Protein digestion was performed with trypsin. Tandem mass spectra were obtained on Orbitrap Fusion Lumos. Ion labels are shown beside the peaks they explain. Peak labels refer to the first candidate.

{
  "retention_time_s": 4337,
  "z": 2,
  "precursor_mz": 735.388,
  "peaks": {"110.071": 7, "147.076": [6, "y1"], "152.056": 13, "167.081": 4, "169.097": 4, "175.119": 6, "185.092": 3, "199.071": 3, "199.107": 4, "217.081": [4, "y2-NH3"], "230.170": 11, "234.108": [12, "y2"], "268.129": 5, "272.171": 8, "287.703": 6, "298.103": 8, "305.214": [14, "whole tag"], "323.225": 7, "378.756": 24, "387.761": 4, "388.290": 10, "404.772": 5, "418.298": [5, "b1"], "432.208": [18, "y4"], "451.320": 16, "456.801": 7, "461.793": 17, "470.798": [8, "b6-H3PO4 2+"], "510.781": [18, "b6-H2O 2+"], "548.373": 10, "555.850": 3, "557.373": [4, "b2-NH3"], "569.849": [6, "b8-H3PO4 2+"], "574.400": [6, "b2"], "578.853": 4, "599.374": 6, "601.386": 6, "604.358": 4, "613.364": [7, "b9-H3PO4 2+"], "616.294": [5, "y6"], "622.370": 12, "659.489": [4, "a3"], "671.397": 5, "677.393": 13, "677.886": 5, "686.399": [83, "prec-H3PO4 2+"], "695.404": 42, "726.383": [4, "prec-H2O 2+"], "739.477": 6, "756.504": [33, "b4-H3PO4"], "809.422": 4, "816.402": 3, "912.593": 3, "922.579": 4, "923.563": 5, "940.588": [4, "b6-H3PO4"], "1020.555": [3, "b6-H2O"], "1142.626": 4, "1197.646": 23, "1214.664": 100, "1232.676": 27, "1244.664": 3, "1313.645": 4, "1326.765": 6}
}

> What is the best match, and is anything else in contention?
(+304.21)-LRLS(+79.97)PSPTSQ, almost certain, 98%

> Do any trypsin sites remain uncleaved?
missed=1; after R2.

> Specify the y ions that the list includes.
y1, y2, y4 and y6.

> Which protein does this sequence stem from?
Prelamin-A/C (Lmna, P48678), residues 387 to 396.